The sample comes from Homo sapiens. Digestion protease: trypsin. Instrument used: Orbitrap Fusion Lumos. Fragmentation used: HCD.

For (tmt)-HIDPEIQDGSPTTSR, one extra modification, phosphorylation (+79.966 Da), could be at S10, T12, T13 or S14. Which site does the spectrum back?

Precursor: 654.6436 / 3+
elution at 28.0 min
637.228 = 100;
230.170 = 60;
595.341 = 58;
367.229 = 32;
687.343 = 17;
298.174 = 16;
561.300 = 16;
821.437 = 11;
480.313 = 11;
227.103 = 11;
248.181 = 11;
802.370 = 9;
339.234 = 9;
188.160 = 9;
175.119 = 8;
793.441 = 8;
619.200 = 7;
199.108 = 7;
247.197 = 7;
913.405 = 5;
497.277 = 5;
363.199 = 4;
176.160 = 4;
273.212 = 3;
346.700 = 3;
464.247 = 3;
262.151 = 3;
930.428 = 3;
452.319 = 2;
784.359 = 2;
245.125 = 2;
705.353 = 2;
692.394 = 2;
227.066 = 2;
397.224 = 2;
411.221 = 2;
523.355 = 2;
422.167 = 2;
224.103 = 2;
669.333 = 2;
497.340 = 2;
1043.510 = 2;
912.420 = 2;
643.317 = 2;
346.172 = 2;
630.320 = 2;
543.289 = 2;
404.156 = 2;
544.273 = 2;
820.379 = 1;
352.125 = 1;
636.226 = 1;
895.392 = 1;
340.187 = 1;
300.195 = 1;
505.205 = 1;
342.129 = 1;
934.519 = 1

The assignment to S10 agrees with y(4) at 464.247 and y(5) at 561.300, while the assignment to T12 does not. Looking at y(3) at 363.199, y(4) at 464.247 and y(5) at 561.300, the match is with S10, not with T13. Compatible with y(3) at 363.199, y(4) at 464.247 and y(5) at 561.300: S10. Not compatible: S14. The site is S10: (tmt)-HIDPEIQDGS(ph)PTTSR.

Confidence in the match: almost certain
Fragment matches: cleaved tag = 230.170; b(3) = 595.341; b(1) = 367.229; y(7)-H3PO4 = 687.343; b(3)++ = 298.174; y(5) = 561.300; b(5) = 821.437; b(2) = 480.313; PE internal = 227.103; y(8)-H3PO4 = 802.370; a(1) = 339.234; y(1) = 175.119; a(5) = 793.441; PT internal = 199.108; y(3) = 363.199; b(4)++ = 346.700; y(4) = 464.247; y(2) = 262.151; y(9)-H3PO4 = 930.428; a(2) = 452.319; y(2)-NH3 = 245.125; b(4) = 692.394; b(5)++ = 411.221; y(10)-H3PO4 = 1043.510; y(3)-NH3 = 346.172; y(6)-H3PO4 = 630.320; y(5)-H2O = 543.289; y(5)-NH3 = 544.273; PEI internal = 340.187; DPE internal = 342.129; b(6) = 934.519